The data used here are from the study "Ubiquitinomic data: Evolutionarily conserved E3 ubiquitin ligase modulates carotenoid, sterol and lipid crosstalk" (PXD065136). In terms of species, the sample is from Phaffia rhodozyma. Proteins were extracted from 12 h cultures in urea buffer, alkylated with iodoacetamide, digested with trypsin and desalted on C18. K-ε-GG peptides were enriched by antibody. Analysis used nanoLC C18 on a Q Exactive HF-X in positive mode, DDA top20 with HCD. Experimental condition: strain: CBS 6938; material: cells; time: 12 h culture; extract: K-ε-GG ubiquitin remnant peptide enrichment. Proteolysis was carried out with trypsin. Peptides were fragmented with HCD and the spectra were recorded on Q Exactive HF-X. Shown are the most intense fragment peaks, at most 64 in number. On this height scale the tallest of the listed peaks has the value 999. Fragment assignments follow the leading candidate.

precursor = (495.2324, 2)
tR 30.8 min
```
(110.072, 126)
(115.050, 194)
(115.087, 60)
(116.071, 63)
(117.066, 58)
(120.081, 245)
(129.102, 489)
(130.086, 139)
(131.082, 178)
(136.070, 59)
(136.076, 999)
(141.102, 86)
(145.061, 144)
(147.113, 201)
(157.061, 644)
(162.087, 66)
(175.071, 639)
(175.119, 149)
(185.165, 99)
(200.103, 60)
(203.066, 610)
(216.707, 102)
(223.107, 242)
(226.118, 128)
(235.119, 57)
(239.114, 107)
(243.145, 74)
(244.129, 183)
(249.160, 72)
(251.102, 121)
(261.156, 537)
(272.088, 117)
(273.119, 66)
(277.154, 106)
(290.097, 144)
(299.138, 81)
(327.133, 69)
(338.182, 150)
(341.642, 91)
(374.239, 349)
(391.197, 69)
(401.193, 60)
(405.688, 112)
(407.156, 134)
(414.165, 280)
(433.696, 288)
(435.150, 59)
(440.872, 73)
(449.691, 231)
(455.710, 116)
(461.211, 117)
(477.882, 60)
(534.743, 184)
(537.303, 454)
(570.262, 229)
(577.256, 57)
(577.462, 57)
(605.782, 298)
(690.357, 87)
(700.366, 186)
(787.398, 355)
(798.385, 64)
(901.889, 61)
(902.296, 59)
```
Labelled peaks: {"y1": 147.11, "y2": 261.16, "y3": 374.24, "y4": 537.30, "y5": 700.37, "y6": 787.40, "b2": 203.07, "b3": 290.10, "y1-H2O": 129.10, "y1-NH3": 130.09, "y2-H2O": 243.15, "y2-NH3": 244.13, "b3-H2O": 272.09, "b4-H2O": 435.15, "a2": 175.07, "int(SY-CO)": 223.11, "int(YL-CO)": 249.16, "int(SY)": 251.10, "int(YL)": 277.15, "int(YY-CO)": 299.14, "int(YY)": 327.13, "int(YLN)": 391.20, "int(SYY)": 414.17, "immonium Y": 136.08}
Putative IDs:
- SDSYYLNK 99%
PTMs: none
Elemental formula: C44H64N10O16
Precursor mass error: +0.1 ppm
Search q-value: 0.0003
Residues the ladder does not order: S1-D2